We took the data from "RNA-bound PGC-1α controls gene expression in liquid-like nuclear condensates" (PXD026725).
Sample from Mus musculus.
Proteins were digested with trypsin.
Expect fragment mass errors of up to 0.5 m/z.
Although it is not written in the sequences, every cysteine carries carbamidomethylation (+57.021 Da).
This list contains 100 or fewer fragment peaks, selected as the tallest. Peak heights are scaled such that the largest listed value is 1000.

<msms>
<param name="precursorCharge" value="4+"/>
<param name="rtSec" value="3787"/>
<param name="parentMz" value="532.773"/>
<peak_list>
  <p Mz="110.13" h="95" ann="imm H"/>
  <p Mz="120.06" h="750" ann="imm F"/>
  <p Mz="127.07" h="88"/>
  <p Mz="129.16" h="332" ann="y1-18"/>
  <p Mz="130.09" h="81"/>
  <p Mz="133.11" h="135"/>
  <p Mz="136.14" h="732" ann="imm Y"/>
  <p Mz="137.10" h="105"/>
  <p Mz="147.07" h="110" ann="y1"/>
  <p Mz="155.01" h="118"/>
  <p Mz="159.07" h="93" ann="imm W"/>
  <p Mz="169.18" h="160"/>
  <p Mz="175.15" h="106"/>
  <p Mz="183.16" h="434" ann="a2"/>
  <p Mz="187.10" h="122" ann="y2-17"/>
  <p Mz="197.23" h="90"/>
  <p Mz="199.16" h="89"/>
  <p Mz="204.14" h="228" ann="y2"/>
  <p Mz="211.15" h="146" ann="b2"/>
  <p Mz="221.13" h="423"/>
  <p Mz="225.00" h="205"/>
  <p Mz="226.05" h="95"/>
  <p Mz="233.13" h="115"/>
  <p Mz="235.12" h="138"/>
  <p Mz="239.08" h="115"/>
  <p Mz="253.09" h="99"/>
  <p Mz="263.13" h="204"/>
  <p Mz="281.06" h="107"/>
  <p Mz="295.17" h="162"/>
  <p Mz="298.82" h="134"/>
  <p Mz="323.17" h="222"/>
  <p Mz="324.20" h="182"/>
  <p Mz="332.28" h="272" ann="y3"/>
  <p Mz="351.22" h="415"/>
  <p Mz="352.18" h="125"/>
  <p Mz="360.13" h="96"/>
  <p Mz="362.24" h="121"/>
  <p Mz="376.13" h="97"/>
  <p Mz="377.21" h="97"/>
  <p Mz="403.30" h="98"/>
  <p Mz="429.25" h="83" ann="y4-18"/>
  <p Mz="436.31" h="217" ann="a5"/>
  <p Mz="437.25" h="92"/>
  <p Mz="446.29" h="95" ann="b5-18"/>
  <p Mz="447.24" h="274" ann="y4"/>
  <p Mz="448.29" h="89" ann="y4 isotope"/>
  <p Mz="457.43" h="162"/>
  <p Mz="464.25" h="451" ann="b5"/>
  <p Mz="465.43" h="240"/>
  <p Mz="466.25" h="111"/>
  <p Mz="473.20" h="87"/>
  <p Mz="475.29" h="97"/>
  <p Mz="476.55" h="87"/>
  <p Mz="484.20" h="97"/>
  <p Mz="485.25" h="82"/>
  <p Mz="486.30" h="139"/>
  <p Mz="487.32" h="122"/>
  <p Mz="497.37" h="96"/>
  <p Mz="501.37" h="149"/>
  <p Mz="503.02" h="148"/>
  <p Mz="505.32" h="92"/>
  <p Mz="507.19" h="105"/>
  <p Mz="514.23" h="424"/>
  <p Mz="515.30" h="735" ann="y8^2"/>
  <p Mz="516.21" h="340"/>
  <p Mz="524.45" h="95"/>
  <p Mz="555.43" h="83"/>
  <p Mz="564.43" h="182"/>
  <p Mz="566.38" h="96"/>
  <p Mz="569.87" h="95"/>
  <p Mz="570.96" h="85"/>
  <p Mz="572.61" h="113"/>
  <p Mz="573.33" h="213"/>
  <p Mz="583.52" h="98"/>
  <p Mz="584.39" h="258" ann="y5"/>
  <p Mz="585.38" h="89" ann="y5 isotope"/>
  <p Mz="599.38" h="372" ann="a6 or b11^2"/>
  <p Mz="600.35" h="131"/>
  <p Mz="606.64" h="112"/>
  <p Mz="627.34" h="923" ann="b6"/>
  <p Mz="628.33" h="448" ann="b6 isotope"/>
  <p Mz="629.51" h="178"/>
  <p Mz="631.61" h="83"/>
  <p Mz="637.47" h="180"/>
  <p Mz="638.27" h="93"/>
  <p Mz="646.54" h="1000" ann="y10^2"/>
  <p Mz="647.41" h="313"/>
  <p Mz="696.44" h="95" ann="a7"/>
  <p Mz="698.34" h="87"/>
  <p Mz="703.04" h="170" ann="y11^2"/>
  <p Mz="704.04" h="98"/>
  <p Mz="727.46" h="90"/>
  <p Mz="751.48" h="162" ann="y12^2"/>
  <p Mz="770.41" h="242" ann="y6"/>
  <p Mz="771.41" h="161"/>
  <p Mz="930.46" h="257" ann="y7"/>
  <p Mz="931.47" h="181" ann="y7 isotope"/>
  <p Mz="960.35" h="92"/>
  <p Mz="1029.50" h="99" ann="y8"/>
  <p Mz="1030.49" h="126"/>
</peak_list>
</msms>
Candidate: LPGPVYPIFDVCWHDKGK, very high
PTMs: only the fixed ones; Molecular formula: C101H146N24O25S; Calculated monoisotopic mass: 2127.0612 Da; Share of listed intensity explained: 50%; Backbone bonds with an ion: 13 of 17; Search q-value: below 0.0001; Measured neutral mass: 2127.063 Da; Residues the ladder does not order: L1-P2, G3-V5, F9-D10